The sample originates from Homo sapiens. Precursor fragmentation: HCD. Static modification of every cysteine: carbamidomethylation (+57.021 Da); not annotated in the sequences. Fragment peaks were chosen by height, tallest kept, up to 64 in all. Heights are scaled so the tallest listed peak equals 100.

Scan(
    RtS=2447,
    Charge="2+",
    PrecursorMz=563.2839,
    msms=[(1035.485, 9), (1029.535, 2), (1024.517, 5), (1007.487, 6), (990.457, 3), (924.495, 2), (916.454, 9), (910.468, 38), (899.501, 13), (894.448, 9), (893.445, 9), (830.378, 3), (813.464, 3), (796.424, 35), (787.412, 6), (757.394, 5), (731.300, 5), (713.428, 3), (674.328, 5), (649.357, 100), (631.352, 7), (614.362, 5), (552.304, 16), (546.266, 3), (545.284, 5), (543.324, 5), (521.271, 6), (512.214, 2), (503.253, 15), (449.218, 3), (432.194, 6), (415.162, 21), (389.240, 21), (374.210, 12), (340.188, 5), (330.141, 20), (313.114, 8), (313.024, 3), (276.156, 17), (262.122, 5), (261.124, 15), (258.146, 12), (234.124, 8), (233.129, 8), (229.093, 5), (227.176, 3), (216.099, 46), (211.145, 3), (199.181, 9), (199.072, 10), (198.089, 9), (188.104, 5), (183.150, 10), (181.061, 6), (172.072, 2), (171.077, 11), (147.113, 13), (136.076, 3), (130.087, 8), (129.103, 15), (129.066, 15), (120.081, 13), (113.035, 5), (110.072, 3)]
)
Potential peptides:
  TNNFPYLEK 0.99
Chemical formula: C52H76N12O16 | Theoretical neutral mass: 1124.5502 Da | Error: +2.7 ppm | Explained intensity: 71% | Bonds covered: 8 of 8 | Source protein: N-acetylneuraminate-9-phosphate synthase (NANS, Q9NR45) | Position in protein: 137-145 | Observed mass: 1124.553 Da | Order taken from the database: none
Peak identities:
y5: 649.357
b2: 216.099
y7: 910.468
y6: 796.424
y3: 389.240
b3: 330.141
y2: 276.156
y4: 552.304
y1-H2O: 129.103
int(PYLE): 503.253
int(PY): 261.124
imm(F): 120.081
y1: 147.113
int(PYL): 374.210
y2-H2O: 258.146
b2-NH3: 199.072
b2-H2O: 198.089
y7-NH3 iso1: 894.448
y7-NH3: 893.445
y1-NH3: 130.087
int(NF-CO): 234.124
int(PY-CO): 233.129
b3-NH3: 313.114
y5-H2O: 631.352
y8-NH3: 1007.487
int(NF): 262.122
y8: 1024.517
int(NN): 229.093
a2: 188.104
imm(Y): 136.076